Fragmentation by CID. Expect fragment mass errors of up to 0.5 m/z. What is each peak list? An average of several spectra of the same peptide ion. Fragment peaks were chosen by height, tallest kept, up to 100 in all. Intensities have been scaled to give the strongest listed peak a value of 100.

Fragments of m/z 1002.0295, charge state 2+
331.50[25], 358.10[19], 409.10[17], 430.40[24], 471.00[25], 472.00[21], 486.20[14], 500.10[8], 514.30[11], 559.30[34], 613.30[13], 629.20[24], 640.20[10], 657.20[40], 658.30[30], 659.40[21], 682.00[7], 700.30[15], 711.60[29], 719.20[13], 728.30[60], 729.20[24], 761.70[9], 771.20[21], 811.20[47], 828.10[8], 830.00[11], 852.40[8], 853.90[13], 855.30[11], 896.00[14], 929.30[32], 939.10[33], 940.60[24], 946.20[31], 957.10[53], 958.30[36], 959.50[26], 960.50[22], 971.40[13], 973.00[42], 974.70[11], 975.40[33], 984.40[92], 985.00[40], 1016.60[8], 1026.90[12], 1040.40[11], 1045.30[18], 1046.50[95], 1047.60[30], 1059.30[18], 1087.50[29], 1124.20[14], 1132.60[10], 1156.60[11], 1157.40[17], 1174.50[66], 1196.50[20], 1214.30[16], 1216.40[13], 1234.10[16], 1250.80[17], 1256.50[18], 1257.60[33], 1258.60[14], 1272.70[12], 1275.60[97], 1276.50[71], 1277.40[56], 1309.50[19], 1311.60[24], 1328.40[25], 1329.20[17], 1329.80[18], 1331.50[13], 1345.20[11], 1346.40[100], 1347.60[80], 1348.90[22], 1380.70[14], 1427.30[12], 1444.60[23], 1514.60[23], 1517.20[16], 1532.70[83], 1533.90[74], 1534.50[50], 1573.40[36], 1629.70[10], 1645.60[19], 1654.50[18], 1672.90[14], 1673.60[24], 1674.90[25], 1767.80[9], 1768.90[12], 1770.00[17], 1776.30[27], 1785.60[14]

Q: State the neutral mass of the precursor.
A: (m/z − 1.00728) × 2 = 2002.044 Da.

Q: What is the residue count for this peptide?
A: Residue count: 18.

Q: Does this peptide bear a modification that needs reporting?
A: No reportable modification.

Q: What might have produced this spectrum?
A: PMEIWATQSSTLVEVLAK
ID confidence: 99%

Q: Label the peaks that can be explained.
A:
| m/z | ion |
|---|---|
| 358.10 | b3+ |
| 430.40 | y4+ |
| 471.00 | b4+ |
| 559.30 | y5+ |
| 629.20 | a5+ |
| 640.20 | y6-H2O+ or b5-NH3+ |
| 657.20 | b5+ |
| 700.30 | a6+ |
| 728.30 | b6+ |
| 729.20 | b6+ isotope |
| 771.20 | y7+ |
| 811.20 | b7-H2O+ |
| 929.30 | a8+ |
| 957.10 | b8+ |
| 1016.60 | a9+ |
| 1046.50 | y10+ |
| 1047.60 | y10+ isotope |
| 1156.60 | y11-H2O+ |
| 1174.50 | y11+ |
| 1214.30 | b11-H2O+ |
| 1275.60 | y12+ |
| 1276.50 | y12+ isotope |
| 1346.40 | y13+ |
| 1347.60 | y13+ isotope |
| 1444.60 | b13+ |
| 1532.70 | y14+ |
| 1573.40 | b14+ |
| 1672.90 | b15+ |
| 1767.80 | b16-H2O+ |
| 1785.60 | b16+ |

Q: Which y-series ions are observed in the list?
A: y4, y5, y7, y10, y11, y12, y13 and y14.

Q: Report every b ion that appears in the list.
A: b3, b4, b5, b6, b8, b13, b14, b15 and b16.

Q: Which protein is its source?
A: Glycerol kinase (glpK, P0A6F3), residues 50 to 67.